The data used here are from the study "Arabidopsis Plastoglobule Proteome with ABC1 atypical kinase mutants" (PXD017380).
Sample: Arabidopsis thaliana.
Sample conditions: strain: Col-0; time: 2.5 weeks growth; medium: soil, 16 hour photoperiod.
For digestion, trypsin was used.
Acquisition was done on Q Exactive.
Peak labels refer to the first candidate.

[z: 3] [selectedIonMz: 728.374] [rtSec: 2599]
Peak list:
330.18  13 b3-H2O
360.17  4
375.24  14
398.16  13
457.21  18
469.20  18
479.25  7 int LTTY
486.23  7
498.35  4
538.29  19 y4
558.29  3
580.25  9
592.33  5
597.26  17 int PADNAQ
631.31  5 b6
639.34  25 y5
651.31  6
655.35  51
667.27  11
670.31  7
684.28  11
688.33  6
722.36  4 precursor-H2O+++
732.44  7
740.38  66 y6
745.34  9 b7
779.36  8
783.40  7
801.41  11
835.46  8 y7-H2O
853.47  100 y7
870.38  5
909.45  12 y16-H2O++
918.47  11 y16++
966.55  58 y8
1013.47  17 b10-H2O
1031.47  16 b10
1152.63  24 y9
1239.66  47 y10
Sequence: FSLPADNAQSWLLTTYLDK
Probability: 99%
Other possibilities: nothing close
Mods: none
Elemental formula: C101H151N23O31
Explained intensity: 67%
Bonds covered: 10 of 18
Stretches of unproven order: F1-L3, P4-D6, A8-Q9, Y16-K19